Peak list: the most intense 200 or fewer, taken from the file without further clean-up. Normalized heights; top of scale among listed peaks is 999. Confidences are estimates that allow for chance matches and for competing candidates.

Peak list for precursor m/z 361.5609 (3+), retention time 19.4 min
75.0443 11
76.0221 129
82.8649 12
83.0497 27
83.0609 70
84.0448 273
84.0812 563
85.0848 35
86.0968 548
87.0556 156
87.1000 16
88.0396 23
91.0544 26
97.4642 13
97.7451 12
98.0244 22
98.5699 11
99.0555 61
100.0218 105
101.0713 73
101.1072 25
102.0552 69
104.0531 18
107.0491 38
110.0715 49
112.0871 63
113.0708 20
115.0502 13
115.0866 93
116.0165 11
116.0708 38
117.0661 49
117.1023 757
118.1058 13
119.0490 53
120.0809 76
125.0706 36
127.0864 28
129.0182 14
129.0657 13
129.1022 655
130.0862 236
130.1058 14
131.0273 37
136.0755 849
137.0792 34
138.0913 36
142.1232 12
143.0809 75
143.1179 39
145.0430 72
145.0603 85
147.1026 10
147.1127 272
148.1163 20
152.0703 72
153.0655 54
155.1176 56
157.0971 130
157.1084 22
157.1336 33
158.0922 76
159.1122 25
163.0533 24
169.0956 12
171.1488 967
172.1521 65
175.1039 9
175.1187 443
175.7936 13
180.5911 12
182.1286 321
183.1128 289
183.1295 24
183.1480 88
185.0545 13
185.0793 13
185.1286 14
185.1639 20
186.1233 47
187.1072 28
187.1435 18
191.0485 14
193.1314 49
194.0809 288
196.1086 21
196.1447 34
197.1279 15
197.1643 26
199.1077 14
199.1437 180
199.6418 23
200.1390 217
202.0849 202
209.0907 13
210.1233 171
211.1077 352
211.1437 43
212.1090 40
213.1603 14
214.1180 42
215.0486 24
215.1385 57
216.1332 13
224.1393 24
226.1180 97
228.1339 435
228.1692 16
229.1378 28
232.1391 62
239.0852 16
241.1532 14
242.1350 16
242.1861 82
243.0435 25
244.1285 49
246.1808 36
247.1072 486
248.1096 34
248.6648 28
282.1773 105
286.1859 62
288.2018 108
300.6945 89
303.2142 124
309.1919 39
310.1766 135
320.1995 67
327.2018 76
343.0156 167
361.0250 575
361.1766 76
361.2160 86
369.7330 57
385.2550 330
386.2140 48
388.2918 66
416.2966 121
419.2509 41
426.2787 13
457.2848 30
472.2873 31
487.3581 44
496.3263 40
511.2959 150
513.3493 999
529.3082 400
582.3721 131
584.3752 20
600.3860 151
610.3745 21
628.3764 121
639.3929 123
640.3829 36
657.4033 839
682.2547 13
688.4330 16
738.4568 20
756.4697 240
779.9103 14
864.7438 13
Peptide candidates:
  VQVVGSPIRK: confident
Precursor error: +0.1 ppm | Measured neutral mass: 1081.661 Da | Order not fixed by the main ion series: V1-Q2
Fragment ions: 513.3493 y4, 657.4033 y6, 129.1022 y1-H2O, 84.0812 immonium K-NH3, 86.0968 immonium L/I, 228.1339 b2, 211.1077 b2-NH3, 84.0448 immonium Q-NH3, 147.1127 y1, 756.4697 y7, 130.0862 y1-NH3, 200.1390 a2, 210.1233 b2-H2O, 600.3860 y5, 310.1766 b3-NH3, 582.3721 y5-H2O, 303.2142 y2, 639.3929 y6-H2O, 416.2966 y3, 226.1180 internal-VGS-H2O, 300.6945 y5++, 327.2018 b3, 101.0713 immonium Q, 320.1995 y6-H2O++, 112.0871 immonium R-NH3, 286.1859 y2-NH3, 369.7330 y7-H2O++, 244.1285 internal-VGS, 212.1090 b2-NH3 isotope, 496.3263 y4-NH3, 309.1919 b3-H2O, 640.3829 y6-NH3, 85.0848 immonium K-NH3 isotope, 229.1378 b2 isotope, 248.6648 y4-NH3++, 101.1072 immonium K, 148.1163 y1 isotope, 738.4568 y7-H2O, 87.1000 immonium L/I isotope, 130.1058 y1-H2O isotope

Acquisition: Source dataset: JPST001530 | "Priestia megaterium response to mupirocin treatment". The analysed material came from Priestia megaterium NBRC 15308 = ATCC 14581. Sample conditions: strain: NBRC 15308 (ATCC 14581). Protein digestion was performed with trypsin. Mass spectrometer used: Q Exactive.